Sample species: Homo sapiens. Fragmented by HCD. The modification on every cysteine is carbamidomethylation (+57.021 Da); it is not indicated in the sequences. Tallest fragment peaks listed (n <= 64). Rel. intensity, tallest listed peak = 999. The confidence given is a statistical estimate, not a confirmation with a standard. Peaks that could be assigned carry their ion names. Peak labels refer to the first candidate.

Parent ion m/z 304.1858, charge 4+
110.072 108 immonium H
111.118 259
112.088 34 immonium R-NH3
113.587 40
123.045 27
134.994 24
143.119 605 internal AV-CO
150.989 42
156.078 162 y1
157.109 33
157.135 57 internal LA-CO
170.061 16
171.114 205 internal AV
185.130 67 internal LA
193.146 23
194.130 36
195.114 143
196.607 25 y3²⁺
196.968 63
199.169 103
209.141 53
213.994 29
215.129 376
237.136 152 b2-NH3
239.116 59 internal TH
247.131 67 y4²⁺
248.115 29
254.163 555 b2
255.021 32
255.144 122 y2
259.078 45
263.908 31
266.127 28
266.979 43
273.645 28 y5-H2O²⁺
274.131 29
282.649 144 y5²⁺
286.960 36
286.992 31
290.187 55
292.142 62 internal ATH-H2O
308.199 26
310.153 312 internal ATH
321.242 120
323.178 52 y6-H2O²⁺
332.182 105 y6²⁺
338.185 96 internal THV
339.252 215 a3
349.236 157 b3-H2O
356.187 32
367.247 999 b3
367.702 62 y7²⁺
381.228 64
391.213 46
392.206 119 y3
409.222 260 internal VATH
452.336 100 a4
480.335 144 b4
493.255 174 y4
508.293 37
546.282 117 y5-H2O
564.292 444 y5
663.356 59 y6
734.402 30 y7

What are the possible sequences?
RPLLAVATHVH
Probability correct: 0.99